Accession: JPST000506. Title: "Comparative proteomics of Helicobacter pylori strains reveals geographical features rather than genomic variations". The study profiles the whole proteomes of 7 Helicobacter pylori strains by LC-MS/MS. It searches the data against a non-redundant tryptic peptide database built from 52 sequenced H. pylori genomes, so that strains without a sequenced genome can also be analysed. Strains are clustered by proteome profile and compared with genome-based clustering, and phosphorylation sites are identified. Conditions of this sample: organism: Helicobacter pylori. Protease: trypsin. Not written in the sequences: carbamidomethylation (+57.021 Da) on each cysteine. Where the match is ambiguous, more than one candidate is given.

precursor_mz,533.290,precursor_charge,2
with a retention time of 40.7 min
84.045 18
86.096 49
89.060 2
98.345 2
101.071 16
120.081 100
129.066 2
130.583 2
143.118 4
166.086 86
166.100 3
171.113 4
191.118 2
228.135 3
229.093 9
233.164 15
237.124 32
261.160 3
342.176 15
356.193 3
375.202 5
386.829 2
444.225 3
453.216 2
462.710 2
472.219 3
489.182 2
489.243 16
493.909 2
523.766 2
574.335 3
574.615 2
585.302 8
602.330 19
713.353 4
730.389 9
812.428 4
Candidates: {"FINNLQVAF": 0.50, "FINNIQVAF": 0.50}
Annotation for the leading candidate: Imm-Q-NH3 (84.045), Imm-L/I (86.096), Imm-Q (101.071), Imm-F (120.081), int VA-CO (143.118), y1 (166.086), int VA (171.113), int IN (228.135), int NN (229.093), a2 (233.164), y2 (237.124), b2 (261.160), int INN (342.176), int NLQ (356.193), b3 (375.202), b4-NH3 (472.219), b4 (489.243), a5 (574.335), b5-NH3 (585.302), b5 (602.330), b6 (730.389), b7-NH3 (812.428)